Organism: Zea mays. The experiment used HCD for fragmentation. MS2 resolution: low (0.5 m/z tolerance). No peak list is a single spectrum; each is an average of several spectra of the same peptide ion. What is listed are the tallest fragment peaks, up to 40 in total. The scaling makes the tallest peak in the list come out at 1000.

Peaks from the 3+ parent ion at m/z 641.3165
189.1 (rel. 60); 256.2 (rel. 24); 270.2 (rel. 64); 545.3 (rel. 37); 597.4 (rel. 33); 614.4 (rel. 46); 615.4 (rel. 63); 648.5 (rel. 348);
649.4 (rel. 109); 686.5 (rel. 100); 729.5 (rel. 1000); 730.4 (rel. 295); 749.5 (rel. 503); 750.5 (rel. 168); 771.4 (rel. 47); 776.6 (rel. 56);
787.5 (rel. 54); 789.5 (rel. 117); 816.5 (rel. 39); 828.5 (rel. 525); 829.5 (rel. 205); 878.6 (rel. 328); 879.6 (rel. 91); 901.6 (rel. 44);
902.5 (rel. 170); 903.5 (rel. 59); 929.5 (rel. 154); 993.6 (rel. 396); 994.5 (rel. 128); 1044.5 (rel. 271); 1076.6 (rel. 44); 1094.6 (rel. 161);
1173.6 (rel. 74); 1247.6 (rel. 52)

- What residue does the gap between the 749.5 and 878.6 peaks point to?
  Peak-to-peak difference 129.1; matches glutamate (E), residue mass 129.0.

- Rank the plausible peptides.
  AAIDRSDVTDETDVTSVK
Probability correct: 0.99

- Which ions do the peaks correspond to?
  b3 256.2
b6 614.4
y6 648.5
y6 M+1 649.4
b13-H2O++ 686.5
b7 729.5
b7 M+1 730.4
y7 749.5
y7 M+1 750.5
y14++ 776.6
b8 828.5
b8 M+1 829.5
y8 878.6
y8 M+1 879.6
a9 901.6
b9 929.5
y9 993.6
y9 M+1 994.5
b10 1044.5
y10-H2O 1076.6
y10 1094.6
b11 1173.6

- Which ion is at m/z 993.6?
  The peak at m/z 993.6 is assigned to y9, which represents the last 9 residues (DETDVTSVK), charge 1+.

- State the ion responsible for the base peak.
  It is b7 at m/z 729.5: the first 7 residues (AAIDRSD), charge 1+.

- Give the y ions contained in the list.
  y6, y7, y8, y9, y10 and y14.

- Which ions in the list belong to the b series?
  b3, b6, b7, b8, b9, b10 and b11.